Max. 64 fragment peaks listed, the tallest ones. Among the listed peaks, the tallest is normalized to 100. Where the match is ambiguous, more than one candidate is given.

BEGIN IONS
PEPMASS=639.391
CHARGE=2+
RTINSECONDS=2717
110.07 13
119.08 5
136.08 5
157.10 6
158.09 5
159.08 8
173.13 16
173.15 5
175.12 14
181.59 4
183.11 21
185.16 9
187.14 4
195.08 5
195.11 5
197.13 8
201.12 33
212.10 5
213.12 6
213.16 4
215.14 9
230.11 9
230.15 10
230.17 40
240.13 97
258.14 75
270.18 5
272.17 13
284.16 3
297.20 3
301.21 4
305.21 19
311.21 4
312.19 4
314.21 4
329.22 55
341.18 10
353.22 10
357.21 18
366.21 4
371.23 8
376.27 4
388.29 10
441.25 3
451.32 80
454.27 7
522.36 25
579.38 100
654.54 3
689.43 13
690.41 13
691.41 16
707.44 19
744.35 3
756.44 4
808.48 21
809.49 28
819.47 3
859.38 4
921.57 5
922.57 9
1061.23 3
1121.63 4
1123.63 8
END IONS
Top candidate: VTGVITQGAK[TMTpro] - confident
Elemental formula: C50[13C]7H101N13[15N]2O17; Calculated monoisotopic mass: 1276.7675 Da; Intensity explained: 72%; Cleavages seen: 8 of 9; Protein: EGF-like repeat and discoidin I-like domain-containing protein 3 (Edil3, O35474); Protein's organism: Mus musculus; Observed mass: 1276.767 Da; Residues the ladder does not order: V1-T2
Ions assigned: internal GV = 157.10 | internal TG = 159.08 | a2 = 173.13 | b2-H2O = 183.11 | internal VI-CO = 185.16 | internal IT-CO = 187.14 | internal IT-H2O = 197.13 | b2 = 201.12 | internal TQ-H2O = 212.10 | internal VI = 213.16 | internal IT = 215.14 | internal TQ = 230.11 | a3 = 230.15 | b3-H2O = 240.13 | b3 = 258.14 | internal GVI = 270.18 | intact tag = 305.21 | internal VIT = 314.21 | a4 = 329.22 | b4 = 357.21 | internal TGVI = 371.23 | y1 = 451.32 | y2 = 522.36 | y3 = 579.38 | y4-H2O = 689.43 | y4-NH3 = 690.41 | y4 = 707.44 | y5 = 808.48 | y6 = 921.57

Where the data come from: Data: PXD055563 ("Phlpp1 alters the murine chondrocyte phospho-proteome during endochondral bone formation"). Derived from Mus musculus. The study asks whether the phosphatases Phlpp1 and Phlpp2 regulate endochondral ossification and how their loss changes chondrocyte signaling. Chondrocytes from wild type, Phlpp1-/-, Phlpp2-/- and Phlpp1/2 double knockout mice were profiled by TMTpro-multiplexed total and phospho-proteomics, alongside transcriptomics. Experimental condition: material: chondrocytes; extract: total protein (unenriched); fraction: 03. Proteolysis was carried out with trypsin. MS used: Orbitrap Fusion Lumos.